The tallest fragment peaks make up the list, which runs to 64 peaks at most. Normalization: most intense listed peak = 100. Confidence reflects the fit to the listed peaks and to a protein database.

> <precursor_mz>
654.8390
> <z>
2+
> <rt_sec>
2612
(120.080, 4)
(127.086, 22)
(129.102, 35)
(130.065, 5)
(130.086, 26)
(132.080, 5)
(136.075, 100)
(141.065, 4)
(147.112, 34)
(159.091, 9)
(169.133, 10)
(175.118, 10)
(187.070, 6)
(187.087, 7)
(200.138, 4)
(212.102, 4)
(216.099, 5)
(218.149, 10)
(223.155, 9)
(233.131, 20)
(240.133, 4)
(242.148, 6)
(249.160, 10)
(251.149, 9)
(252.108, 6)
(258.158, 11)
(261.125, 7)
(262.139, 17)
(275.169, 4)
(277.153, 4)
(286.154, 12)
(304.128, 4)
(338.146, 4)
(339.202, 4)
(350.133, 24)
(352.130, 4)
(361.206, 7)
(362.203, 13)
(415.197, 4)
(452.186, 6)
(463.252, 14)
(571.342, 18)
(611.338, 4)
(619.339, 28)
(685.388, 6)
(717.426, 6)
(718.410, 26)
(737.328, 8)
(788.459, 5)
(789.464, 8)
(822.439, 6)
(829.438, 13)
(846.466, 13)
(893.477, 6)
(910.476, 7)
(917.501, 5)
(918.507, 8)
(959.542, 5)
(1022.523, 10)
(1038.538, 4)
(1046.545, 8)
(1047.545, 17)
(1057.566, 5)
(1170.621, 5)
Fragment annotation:
mz,ion
147.112,y1 +K
275.169,y2 +Q
362.203,y3 +S
463.252,y4 +T
619.339,y6 +GV
718.410,y7 +V
846.466,y8 +Q
959.542,y9 +L
187.070,b2 +AD
350.133,b3 +Y
129.102,y1-H2O
130.086,y1-NH3
829.438,y8-NH3
216.099,internal SQ
242.148,internal LQ
249.160,internal YL-CO
277.153,internal YL
136.075,immonium Y
Putative IDs:
#1 ADYLQVGVTSQK | 0.99
Monoisotopic mass: 1307.6721 Da
Precursor mass error: -6.6 ppm
Protein's organism: Mus musculus

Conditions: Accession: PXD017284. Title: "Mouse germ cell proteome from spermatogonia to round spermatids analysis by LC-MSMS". This one is from Mus musculus. Sample details: material: male germ cells; fraction: fraction 2. Digestion: trypsin. Fragment spectra were generated by HCD and measured on Q Exactive HF.